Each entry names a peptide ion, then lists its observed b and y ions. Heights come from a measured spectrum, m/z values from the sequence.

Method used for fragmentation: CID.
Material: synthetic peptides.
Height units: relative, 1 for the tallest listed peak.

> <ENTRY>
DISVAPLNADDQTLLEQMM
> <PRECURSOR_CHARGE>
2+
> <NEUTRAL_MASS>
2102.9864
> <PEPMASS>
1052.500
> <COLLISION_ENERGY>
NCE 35
• 409.157 [0.172] [y3]
• 415.219 [0.109] [b4]
• 486.256 [0.531] [b5]
• 538.200 [0.203] [y4]
• 583.309 [0.016] [b6]
• 651.284 [0.406] [y5]
• 696.393 [0.156] [b7]
• 764.368 [0.141] [y6]
• 810.436 [0.141] [b8]
• 865.416 [0.219] [y7]
• 881.473 [0.203] [b9]
• 993.474 [0.094] [y8]
• 996.500 [0.172] [b10]
• 1108.501 [0.109] [y9]
• 1111.527 [0.078] [b11]
• 1223.528 [0.172] [y10]
• 1239.585 [0.250] [b12]
• 1294.565 [0.172] [y11]
• 1340.633 [0.219] [b13]
• 1408.608 [0.250] [y12]
• 1453.717 [0.703] [b14]
• 1566.801 [0.531] [b15]
• 1618.745 [1.000] [y14]
• 1689.782 [0.531] [y15]
• 1695.844 [0.391] [b16]
• 1823.902 [0.187] [b17]

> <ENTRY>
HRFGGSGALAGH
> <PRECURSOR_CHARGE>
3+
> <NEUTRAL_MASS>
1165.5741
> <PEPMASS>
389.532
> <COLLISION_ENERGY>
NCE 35
• 147.587 [0.050] [b2 2+]
• 156.077 [0.650] [y1]
• 199.113 [0.080] [y4 2+]
• 213.098 [0.240] [y2]
• 221.121 [0.020] [b3 2+]
• 234.632 [0.030] [y5 2+]
• 249.632 [0.040] [b4 2+]
• 263.143 [0.010] [y6 2+]
• 278.143 [0.070] [b5 2+]
• 284.135 [0.390] [y3]
• 294.167 [0.110] [b2]
• 306.659 [0.030] [y7 2+]
• 321.659 [0.260] [b6 2+]
• 335.169 [0.010] [y8 2+]
• 350.170 [0.350] [b7 2+]
• 363.680 [0.040] [y9 2+]
• 397.219 [0.310] [y4]
• 437.214 [0.060] [y10 2+]
• 441.236 [0.020] [b3]
• 442.230 [0.670] [b9 2+]
• 468.257 [0.210] [y5]
• 477.749 [0.780] [b10 2+]
• 506.260 [1.000] [b11 2+]
• 515.265 [0.260] [y11 2+]
• 525.278 [0.160] [y6]
• 555.279 [0.080] [b5]
• 612.310 [0.030] [y7]
• 642.311 [0.040] [b6]
• 669.331 [0.020] [y8]
• 699.332 [0.090] [b7]
• 726.353 [0.020] [y9]
• 770.369 [0.250] [b8]
• 873.421 [0.020] [y10]
• 883.453 [0.030] [b9]

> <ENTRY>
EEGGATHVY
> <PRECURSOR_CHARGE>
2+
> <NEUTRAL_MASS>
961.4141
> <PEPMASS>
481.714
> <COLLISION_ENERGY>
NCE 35
• 182.081 [0.310] [y1]
• 259.092 [0.070] [b2]
• 281.150 [0.200] [y2]
• 295.650 [0.020] [y5 2+]
• 352.672 [0.390] [y7 2+]
• 373.135 [0.020] [b4]
• 391.177 [0.070] [b8 2+]
• 418.208 [0.340] [y3]
• 444.173 [0.020] [b5]
• 519.256 [1.000] [y4]
• 590.293 [0.310] [y5]
• 647.315 [0.090] [y6]
• 682.279 [0.020] [b7]
• 704.336 [0.360] [y7]
• 781.348 [0.040] [b8]

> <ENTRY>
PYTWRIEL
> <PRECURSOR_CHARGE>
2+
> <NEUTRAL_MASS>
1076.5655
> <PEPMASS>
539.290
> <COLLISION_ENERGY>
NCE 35
• 261.145 [0.160] [y2]
• 352.679 [0.010] [b5 2+]
• 362.171 [0.060] [b3]
• 409.232 [0.020] [y6 2+]
• 473.743 [0.350] [b7 2+]
• 530.330 [1.000] [y4]
• 704.352 [0.040] [b5]
• 716.409 [0.130] [y5]
• 817.457 [0.590] [y6]
• 946.478 [0.030] [b7]
• 980.520 [0.080] [y7]

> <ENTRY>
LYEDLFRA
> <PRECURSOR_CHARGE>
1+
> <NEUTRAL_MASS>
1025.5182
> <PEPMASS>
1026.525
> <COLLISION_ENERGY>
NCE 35
• 393.224 [0.030] [y3]
• 406.197 [0.020] [b3]
• 506.309 [1.000] [y4]
• 521.224 [0.100] [b4]
• 621.336 [0.460] [y5]
• 634.308 [0.070] [b5]
• 750.378 [0.040] [y6]
• 781.377 [0.060] [b6]
• 913.441 [0.050] [y7]
• 937.478 [0.520] [b7]

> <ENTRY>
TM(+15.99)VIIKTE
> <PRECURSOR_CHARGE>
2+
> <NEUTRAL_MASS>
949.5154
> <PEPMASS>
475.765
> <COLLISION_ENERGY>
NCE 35
• 148.060 [0.030] [y1]
• 249.108 [0.640] [y2]
• 348.159 [0.330] [b3]
• 351.715 [0.010] [b6 2+]
• 377.203 [0.250] [y3]
• 402.238 [0.050] [b7 2+]
• 425.241 [0.080] [y7 2+]
• 461.243 [0.250] [b4]
• 490.287 [0.280] [y4]
• 574.327 [0.190] [b5]
• 603.371 [0.520] [y5]
• 702.440 [1.000] [y6]
• 803.470 [0.070] [b7]
• 849.475 [0.010] [y7]

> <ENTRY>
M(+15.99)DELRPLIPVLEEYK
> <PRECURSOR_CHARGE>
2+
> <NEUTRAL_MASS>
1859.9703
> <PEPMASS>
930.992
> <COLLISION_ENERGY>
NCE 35
• 310.176 [0.222] [y2]
• 439.219 [0.111] [y3]
• 541.289 [0.111] [b9 2+]
• 568.261 [0.278] [y4]
• 590.823 [0.111] [b10 2+]
• 647.365 [0.056] [b11 2+]
• 661.297 [0.111] [b5]
• 681.345 [0.167] [y5]
• 711.887 [0.111] [b12 2+]
• 735.440 [0.333] [y12 2+]
• 758.350 [0.056] [b6]
• 776.408 [0.111] [b13 2+]
• 799.961 [0.944] [y13 2+]
• 857.940 [0.111] [b14 2+]
• 871.434 [0.056] [b7]
• 877.467 [0.889] [y7]
• 984.518 [1.000] [b8]
• 1180.639 [0.222] [b10]
• 1200.688 [0.222] [y10]
• 1293.724 [0.167] [b11]
• 1422.766 [0.222] [b12]
• 1551.809 [0.444] [b13]
• 1714.872 [0.111] [b14]

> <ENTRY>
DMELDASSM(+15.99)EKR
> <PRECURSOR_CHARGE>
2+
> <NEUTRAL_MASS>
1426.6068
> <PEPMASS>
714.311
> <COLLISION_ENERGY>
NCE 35
• 247.075 [0.200] [b2]
• 303.214 [0.350] [y2]
• 376.117 [0.450] [b3]
• 377.182 [0.100] [y6 2+]
• 412.700 [0.100] [y7 2+]
• 432.257 [0.100] [y3]
• 470.214 [0.100] [y8 2+]
• 489.201 [0.150] [b4]
• 526.756 [0.400] [y9 2+]
• 579.292 [0.100] [y4]
• 591.277 [0.200] [y10 2+]
• 604.228 [0.200] [b5]
• 656.797 [1.000] [y11 2+]
• 666.324 [0.300] [y5]
• 675.265 [0.150] [b6]
• 753.356 [0.600] [y6]
• 762.297 [0.050] [b7]
• 824.393 [0.950] [y7]
• 939.420 [0.850] [y8]
• 1052.504 [0.300] [y9]
• 1125.407 [0.150] [b10]
• 1181.547 [0.100] [y10]

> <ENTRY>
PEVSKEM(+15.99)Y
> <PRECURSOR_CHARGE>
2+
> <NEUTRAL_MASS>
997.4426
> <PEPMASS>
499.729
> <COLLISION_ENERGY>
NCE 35
• 182.081 [0.127] [y1]
• 227.103 [0.535] [b2]
• 293.631 [0.014] [y4 2+]
• 326.171 [0.183] [b3]
• 329.117 [0.056] [y2]
• 386.681 [0.070] [y6 2+]
• 409.192 [0.296] [b7 2+]
• 413.203 [0.042] [b4]
• 458.159 [0.113] [y3]
• 541.298 [0.042] [b5]
• 586.254 [0.085] [y4]
• 670.341 [0.042] [b6]
• 673.286 [0.465] [y5]
• 772.355 [1.000] [y6]
• 817.376 [0.085] [b7]
• 901.397 [0.169] [y7]

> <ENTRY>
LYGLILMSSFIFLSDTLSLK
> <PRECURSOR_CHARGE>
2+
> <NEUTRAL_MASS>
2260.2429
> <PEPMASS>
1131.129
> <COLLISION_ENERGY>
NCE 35
• 334.176 [0.020] [b3]
• 347.229 [0.060] [y3]
• 447.260 [0.080] [b4]
• 460.313 [0.090] [y4]
• 560.344 [0.130] [b5]
• 561.361 [0.150] [y5]
• 568.832 [0.050] [y10 2+]
• 642.366 [0.060] [y11 2+]
• 673.428 [0.170] [b6]
• 676.388 [0.280] [y6]
• 685.882 [0.080] [y12 2+]
• 729.398 [0.060] [y13 2+]
• 763.420 [0.500] [y7]
• 794.918 [0.100] [y14 2+]
• 804.469 [0.270] [b7]
• 851.460 [0.220] [y15 2+]
• 876.504 [0.420] [y8]
• 891.501 [0.080] [b8]
• 908.002 [0.110] [y16 2+]
• 964.544 [0.100] [y17 2+]
• 978.533 [0.110] [b9]
• 993.055 [0.130] [y18 2+]
• 1023.572 [1.000] [y9]
• 1074.587 [0.210] [y19 2+]
• 1136.656 [0.150] [y10]
• 1238.685 [0.440] [b11]
• 1283.725 [0.400] [y11]
• 1370.757 [0.370] [y12]
• 1385.754 [0.150] [b12]
• 1457.789 [0.520] [y13]
• 1498.838 [0.130] [b13]
• 1585.870 [0.050] [b14]
• 1588.829 [0.460] [y14]
• 1700.897 [0.040] [b15]
• 1701.913 [0.290] [y15]
• 1801.944 [0.060] [b16]
• 1814.997 [0.110] [y16]
• 1915.029 [0.060] [b17]
• 1985.103 [0.010] [y18]

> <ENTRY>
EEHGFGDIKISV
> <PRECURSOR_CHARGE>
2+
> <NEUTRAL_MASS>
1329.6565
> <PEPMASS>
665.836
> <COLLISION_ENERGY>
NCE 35
• 318.202 [0.020] [y3]
• 329.135 [0.010] [b6 2+]
• 396.151 [0.020] [b3]
• 446.297 [0.030] [y4]
• 453.173 [0.030] [b4]
• 507.238 [0.050] [b9 2+]
• 536.793 [0.130] [y10 2+]
• 559.381 [0.090] [y5]
• 563.780 [0.160] [b10 2+]
• 600.241 [0.060] [b5]
• 601.314 [0.110] [y11 2+]
• 607.296 [1.000] [b11 2+]
• 657.263 [0.220] [b6]
• 674.408 [0.010] [y6]
• 731.430 [0.060] [y7]
• 772.290 [0.070] [b7]
• 878.498 [0.020] [y8]
• 885.374 [0.050] [b8]
• 935.520 [0.040] [y9]
• 1013.469 [0.060] [b9]
• 1213.585 [0.020] [b11]

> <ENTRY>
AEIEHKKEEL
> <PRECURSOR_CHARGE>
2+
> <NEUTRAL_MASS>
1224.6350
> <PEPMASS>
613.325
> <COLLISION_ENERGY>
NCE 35
• 201.087 [0.100] [b2]
• 261.145 [0.010] [y2]
• 314.171 [0.080] [b3]
• 354.687 [0.020] [b6 2+]
• 390.187 [0.030] [y3]
• 392.222 [0.080] [y6 2+]
• 418.735 [0.060] [b7 2+]
• 443.214 [0.090] [b4]
• 456.743 [0.120] [y7 2+]
• 483.256 [0.110] [b8 2+]
• 513.285 [1.000] [y8 2+]
• 518.282 [0.210] [y4]
• 547.777 [0.810] [b9 2+]
• 577.806 [0.070] [y9 2+]
• 580.273 [0.200] [b5]
• 646.377 [0.270] [y5]
• 708.367 [0.240] [b6]
• 783.436 [0.440] [y6]
• 836.462 [0.120] [b7]
• 912.479 [0.140] [y7]
• 965.505 [0.090] [b8]
• 1025.563 [0.070] [y8]
• 1094.548 [0.010] [b9]